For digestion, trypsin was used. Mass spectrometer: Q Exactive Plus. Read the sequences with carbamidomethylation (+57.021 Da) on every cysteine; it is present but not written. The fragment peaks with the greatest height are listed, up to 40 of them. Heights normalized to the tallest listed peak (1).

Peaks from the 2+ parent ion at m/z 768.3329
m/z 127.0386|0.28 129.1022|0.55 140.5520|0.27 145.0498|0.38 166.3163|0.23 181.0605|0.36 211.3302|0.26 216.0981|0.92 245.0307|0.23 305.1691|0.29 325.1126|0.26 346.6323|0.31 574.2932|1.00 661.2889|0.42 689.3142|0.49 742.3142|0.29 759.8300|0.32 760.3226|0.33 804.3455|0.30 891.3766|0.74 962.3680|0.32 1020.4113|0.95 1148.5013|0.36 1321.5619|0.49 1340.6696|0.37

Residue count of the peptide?
It contains 14 residues.

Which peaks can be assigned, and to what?
574.2932  y5
1020.4113  y9
216.0981  b2
891.3766  y8
689.3142  y6
1148.5013  y10
759.8300  parent-NH3++
962.3680  b9
804.3455  y7

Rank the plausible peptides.
SQGDKESDDGVNER
Chance of being right: 0.99
Other possibilities: none close

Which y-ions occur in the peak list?
y5, y6, y7, y8, y9 and y10.

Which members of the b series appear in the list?
b2 and b9.